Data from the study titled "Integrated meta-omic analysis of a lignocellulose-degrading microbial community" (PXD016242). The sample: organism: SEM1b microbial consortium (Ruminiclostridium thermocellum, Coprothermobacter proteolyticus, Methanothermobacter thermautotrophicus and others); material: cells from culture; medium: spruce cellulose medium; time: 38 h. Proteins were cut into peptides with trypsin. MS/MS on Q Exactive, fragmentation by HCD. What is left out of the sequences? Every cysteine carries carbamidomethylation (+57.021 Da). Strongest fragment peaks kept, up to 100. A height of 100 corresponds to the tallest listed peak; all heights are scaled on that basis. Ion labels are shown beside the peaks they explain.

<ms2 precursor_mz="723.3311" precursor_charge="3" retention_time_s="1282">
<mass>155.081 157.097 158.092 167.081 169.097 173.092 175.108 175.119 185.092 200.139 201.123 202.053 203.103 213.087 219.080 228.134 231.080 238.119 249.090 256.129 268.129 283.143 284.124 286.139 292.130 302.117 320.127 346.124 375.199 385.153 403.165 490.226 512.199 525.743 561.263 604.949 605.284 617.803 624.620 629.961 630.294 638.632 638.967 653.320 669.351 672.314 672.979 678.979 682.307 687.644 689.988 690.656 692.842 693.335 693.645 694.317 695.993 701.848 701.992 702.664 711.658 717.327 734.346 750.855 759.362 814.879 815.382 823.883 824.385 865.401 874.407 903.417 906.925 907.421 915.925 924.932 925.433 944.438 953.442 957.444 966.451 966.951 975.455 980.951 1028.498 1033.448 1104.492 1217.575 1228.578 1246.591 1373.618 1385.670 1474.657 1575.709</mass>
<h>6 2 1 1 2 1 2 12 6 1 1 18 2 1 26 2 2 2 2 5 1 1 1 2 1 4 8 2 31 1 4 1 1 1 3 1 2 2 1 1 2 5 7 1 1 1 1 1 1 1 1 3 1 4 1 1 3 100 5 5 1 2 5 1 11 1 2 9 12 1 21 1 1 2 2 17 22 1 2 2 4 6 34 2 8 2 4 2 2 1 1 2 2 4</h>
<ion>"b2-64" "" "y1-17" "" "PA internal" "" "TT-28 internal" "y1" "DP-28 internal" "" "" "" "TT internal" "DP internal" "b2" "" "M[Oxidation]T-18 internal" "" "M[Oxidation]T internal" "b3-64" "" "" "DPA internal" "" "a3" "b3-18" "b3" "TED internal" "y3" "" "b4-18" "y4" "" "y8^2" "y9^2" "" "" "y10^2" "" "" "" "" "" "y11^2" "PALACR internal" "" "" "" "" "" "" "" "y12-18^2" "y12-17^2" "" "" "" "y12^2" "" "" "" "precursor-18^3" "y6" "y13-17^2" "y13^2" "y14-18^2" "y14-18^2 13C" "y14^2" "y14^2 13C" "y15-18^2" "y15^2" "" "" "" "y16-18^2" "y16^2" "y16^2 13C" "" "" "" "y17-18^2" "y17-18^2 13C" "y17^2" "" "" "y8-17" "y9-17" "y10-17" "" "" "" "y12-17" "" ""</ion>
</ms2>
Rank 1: AM[Oxidation]TTTEDPALACRPFDAER 99%
Modified residues: oxidation on M2 | Molecular formula: C89H142N26O33S2 | Explained intensity: 78% | Neutral mass: 2166.971 Da | Stretches of unproven order: A1-M2, C12-R13, P14-F15, A17-E18